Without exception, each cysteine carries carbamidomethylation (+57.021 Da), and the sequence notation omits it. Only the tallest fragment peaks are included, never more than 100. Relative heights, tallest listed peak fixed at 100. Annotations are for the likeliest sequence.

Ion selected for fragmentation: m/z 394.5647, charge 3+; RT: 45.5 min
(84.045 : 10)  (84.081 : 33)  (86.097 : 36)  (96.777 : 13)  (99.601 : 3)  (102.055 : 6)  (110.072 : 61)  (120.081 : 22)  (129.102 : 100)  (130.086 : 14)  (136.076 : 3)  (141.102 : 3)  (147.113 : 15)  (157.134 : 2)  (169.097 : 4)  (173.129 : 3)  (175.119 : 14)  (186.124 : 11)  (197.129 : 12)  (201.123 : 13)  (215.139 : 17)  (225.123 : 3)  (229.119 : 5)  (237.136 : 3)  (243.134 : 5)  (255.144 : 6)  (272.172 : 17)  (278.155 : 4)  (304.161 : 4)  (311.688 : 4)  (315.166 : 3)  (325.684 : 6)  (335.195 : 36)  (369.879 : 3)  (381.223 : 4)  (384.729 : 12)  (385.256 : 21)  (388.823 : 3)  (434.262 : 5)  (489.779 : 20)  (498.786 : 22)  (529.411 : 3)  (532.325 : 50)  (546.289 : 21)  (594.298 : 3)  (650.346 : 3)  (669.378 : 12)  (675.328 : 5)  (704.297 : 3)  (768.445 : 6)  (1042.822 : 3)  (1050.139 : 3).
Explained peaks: 175.12 -> y1+ +R; 272.17 -> y2+ +P; 385.26 -> y3+ +I; 532.33 -> y4+ +F; 669.38 -> y5+ +H; 335.20 -> y5++; 768.45 -> y6+ +V; 384.73 -> y6++; 434.26 -> y7++ +V; 498.79 -> y8++ +E; 186.12 -> b2+ +GK; 315.17 -> b3+ +E; 325.68 -> b6++ +VVH; 255.14 -> y2-NH3+; 489.78 -> y8-H2O++; 169.10 -> b2-NH3+; 201.12 -> internal EV-CO; 229.12 -> internal EV; 237.14 -> internal VH; 84.05 -> imm E-H2O; 84.08 -> imm K-NH3; 86.10 -> imm L/I; 102.06 -> imm E; 110.07 -> imm H; 120.08 -> imm F
Rank 1: GKEVVHFIPR 99%
Mods: none; Chemical formula: C55H88N16O13; Error: +0.5 ppm; Bond coverage: 8 of 9; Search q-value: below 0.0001; Precursor neutral mass: 1180.672 Da

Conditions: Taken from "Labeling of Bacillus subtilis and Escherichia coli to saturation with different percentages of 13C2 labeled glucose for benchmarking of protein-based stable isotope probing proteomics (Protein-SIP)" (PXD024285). The study's record names Escherichia coli and Bacillus subtilis subsp. subtilis 6051-HGW. The digesting enzyme was trypsin. Peptides were fragmented with HCD and the spectra were recorded on Q Exactive Plus.